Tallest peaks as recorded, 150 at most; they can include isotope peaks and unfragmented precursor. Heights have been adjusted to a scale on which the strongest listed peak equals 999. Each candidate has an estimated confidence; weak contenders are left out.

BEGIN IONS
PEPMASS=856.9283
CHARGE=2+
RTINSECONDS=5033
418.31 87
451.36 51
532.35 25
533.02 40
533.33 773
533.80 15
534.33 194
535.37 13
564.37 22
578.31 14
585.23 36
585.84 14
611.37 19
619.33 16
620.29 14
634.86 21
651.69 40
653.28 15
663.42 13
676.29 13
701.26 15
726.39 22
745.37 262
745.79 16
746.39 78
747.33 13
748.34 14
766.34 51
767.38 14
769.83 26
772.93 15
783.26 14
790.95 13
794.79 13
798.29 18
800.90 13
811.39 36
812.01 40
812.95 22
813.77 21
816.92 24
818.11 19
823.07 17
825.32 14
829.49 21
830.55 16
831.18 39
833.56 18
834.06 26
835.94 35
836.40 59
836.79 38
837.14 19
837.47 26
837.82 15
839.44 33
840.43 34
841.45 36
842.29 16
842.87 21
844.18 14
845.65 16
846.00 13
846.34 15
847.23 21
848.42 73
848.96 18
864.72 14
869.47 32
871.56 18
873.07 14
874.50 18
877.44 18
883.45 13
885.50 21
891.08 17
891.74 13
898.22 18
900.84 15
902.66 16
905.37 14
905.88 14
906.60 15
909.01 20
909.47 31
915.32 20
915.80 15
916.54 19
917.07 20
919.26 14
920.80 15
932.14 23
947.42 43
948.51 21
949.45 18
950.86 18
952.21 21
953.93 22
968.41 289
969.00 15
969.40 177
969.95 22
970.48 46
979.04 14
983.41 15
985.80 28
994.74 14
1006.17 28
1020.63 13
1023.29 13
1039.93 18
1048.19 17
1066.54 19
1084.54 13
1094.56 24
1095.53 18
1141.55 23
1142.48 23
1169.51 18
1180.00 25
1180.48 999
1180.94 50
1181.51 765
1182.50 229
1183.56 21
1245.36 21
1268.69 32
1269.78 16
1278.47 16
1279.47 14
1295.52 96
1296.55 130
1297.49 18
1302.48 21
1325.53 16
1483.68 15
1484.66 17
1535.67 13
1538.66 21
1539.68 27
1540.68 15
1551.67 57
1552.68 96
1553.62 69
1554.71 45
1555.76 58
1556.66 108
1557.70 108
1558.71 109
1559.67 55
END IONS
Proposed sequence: (tmtpro)-LDPDMAFC(cam)ANVR (very high)
Calculated mass: 1711.8347 Da
Error: +4.3 ppm
Intensity explained: 36%
Residues whose order the peaks leave open: P3-D4, M5-A6, C8-V11
Peak annotations: 418.31: b1, 533.33: b2, 745.37: b4, 766.34: y6, 767.38: y6 M+1, 947.42: b6, 948.51: b6 M+1, 968.41: y8, 1094.56: b7, 1095.53: b7 M+1, 1180.48: y10, 1295.52: y11, 1538.66: b11

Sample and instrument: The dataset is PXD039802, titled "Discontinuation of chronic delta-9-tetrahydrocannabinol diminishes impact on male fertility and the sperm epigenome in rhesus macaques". Source species: Macaca mulatta. Sample conditions: run type: fraction series; material: seminal fluid; mixed conditions: pre-THC, moderate THC, heavy THC and post-discontinuation samples plus pooled reference. The digest was prepared with trypsin. Instrument used: Orbitrap Fusion. Fragment masses are of low resolution, good to about 0.5 m/z.